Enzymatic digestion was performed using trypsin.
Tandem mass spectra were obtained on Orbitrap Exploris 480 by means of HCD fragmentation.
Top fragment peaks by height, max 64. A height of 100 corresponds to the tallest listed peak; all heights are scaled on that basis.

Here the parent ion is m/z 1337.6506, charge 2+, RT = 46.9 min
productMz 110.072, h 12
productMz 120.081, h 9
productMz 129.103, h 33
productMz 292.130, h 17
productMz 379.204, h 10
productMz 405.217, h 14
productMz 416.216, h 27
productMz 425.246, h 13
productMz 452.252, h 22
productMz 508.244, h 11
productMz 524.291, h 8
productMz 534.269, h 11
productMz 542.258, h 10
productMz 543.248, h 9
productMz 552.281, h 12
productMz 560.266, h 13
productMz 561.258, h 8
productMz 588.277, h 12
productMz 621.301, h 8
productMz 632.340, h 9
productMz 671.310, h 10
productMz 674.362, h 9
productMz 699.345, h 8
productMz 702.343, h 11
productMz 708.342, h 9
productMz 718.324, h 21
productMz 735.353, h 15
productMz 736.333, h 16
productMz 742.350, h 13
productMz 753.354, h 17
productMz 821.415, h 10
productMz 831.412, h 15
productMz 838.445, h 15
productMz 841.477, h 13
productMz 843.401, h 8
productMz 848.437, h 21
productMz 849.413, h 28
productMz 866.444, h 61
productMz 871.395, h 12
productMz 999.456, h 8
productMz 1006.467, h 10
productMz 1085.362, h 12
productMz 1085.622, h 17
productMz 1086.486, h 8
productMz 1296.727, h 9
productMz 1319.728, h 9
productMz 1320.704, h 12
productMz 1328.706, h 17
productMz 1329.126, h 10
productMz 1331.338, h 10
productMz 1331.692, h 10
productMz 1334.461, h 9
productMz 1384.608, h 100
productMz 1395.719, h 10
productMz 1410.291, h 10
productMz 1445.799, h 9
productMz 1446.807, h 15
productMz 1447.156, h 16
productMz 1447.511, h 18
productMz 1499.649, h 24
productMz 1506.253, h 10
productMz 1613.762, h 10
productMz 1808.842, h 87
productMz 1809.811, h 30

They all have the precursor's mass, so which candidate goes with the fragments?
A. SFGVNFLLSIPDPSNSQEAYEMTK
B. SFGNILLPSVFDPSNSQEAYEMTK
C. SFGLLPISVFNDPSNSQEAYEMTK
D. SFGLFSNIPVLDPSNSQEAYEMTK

D

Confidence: secure
Annotation: 120.081 is immonium F; 129.103 is y1-H2O+; 292.130 is b3+; 379.204 is y3+; 405.217 is b4+; 508.244 is y4+; 524.291 is a5+; 534.269 is b5-H2O+; 552.281 is b5+; 621.301 is b6-H2O+; 671.310 is y5+; 735.353 is b7-H2O+; 736.333 is b7-NH3+; 742.350 is y6+; 753.354 is b7+; 838.445 is a8+; 848.437 is b8-H2O+; 849.413 is b8-NH3+; 866.444 is b8+; 871.395 is y7+; 999.456 is y8+; 1086.486 is y9+; 1329.126 is parent-NH3++; 1384.608 is y12+; 1499.649 is y13+; 1808.842 is y16+